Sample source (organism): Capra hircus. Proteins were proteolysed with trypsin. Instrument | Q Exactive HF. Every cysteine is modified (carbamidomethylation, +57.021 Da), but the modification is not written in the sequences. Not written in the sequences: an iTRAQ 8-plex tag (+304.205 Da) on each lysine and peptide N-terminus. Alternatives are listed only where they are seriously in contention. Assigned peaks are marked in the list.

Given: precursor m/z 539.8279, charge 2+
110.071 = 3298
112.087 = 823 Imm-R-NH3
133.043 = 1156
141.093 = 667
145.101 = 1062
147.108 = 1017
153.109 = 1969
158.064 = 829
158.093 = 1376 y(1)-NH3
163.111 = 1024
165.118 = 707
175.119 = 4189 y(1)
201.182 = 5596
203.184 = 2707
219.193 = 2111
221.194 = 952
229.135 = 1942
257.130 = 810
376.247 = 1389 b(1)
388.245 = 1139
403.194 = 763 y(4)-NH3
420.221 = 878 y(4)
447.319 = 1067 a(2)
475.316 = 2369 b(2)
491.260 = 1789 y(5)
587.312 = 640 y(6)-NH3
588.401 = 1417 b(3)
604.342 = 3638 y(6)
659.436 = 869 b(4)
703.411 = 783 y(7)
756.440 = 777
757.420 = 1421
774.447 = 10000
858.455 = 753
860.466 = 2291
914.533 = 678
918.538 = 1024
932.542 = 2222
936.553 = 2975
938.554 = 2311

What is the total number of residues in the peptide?
It contains 8 residues.

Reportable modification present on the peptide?
Nope.

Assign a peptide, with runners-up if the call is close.
#1 AVLAASSR | 0.98

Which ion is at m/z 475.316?
You are looking at b(2) at m/z 475.316, which corresponds to the first 2 residues (AV), charge 1+.